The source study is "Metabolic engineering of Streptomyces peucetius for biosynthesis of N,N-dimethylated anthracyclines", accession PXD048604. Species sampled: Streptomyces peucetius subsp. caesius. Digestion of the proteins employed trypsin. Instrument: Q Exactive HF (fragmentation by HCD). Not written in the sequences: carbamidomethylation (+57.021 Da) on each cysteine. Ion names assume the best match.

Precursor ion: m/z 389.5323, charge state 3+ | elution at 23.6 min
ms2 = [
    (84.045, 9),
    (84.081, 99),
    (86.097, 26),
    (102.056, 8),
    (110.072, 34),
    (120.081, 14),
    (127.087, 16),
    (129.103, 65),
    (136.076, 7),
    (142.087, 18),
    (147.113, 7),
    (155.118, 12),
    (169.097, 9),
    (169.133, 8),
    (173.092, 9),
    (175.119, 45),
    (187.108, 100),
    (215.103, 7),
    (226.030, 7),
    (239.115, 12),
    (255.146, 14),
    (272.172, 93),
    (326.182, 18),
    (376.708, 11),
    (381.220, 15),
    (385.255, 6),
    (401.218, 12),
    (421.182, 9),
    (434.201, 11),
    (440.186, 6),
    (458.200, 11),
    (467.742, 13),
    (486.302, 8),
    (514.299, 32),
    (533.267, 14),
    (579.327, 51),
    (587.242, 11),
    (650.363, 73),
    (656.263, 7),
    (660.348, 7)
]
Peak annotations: 175.119: y1, 272.172: y2, 401.218: y3, 514.299: y4, 326.182: y5 2+, 376.708: y6 2+, 215.103: b2, 255.146: y2-NH3, 467.742: y8-H2O 2+, 187.108: a2, 173.092: internal-AT, 239.115: internal-TH, 84.045: imm. E-H2O, 86.097: imm. L/I, 102.056: imm. E, 110.072: imm. H
First choice: DVEATHIEPR
Confidence in the match: 0.99
Monoisotopic mass: 1165.5728 Da
Precursor error: +2.0 ppm
Matched intensity: 47%
Species: Streptomyces peucetius
Observed mass: 1165.575 Da